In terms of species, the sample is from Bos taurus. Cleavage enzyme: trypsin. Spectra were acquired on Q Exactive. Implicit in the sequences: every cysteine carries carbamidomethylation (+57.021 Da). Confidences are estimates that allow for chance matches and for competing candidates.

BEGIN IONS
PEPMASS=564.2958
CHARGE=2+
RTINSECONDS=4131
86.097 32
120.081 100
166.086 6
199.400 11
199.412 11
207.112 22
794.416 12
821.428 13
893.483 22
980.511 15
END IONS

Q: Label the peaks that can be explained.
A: 166.09 -> y(1) +F, 794.42 -> y(6), 893.48 -> y(7) +V, 980.51 -> y(8) +S, 207.11 -> a(2), 86.10 -> imm L/I, 120.08 -> imm F

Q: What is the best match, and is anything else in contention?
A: FSVDRPFLF
Chance of being right: 99%